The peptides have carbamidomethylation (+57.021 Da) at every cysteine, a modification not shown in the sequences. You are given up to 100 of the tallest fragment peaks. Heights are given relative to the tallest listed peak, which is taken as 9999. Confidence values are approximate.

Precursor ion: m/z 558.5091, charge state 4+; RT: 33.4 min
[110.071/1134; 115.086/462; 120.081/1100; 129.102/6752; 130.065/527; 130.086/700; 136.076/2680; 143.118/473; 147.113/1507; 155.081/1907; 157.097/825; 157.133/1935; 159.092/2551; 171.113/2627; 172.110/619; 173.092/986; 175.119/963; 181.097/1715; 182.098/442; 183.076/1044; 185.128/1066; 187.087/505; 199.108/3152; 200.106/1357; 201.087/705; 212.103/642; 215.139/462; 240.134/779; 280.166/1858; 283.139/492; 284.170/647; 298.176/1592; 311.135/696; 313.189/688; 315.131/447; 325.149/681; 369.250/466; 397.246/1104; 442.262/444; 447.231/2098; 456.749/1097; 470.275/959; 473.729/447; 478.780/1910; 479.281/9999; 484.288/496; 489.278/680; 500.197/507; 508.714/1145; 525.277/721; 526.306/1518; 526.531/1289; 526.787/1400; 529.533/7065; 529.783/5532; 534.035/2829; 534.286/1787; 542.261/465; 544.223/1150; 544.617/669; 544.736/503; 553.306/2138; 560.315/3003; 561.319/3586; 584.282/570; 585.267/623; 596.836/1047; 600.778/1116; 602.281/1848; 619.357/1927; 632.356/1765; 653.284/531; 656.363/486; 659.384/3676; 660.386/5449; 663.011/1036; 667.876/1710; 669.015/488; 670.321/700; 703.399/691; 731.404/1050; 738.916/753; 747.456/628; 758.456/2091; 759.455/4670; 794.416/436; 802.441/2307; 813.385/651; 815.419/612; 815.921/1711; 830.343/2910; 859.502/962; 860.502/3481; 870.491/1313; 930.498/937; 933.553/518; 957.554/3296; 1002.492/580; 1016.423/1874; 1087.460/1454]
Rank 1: EAQKYPNAELAWCQEEHK
Estimated probability: 99%
Lower-ranked matches: nothing close
Mods: only the fixed ones; Protein match: 2-oxoglutarate dehydrogenase complex component E1 (Ogdh, Q60597); Organism: Mus musculus; Observed mass: 2230.007 Da; Residues whose order the peaks leave open: E1-A2, Q3-E9
Fragment assignments: y_1 147.113; y_2 284.170; y_4 542.261; y_5 670.321; y_6 830.343; y_7 1016.423; y_7++ 508.714; y_8 1087.460; y_9++ 600.778; b_2 201.087; y_1-H2O 129.102; y_1-NH3 130.086; y_5-NH3 653.284; y_7-NH3++ 500.197; b_2-H2O 183.076; b_3-H2O 311.135; b_7-H2O 813.385; a_2 173.092; H immonium 110.071; Y immonium 136.076; W immonium 159.092

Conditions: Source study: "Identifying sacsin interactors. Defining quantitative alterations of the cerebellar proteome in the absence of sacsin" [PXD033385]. The study covers Homo sapiens and Mus musculus. Experimental condition: strain: C57BL/6; material: cerebellum; genotype: wild type; extract: whole tissue lysate (8 M urea); method: Orbitrap Exploris 480. Protease for the digest: trypsin. The peptide ions were fragmented by HCD.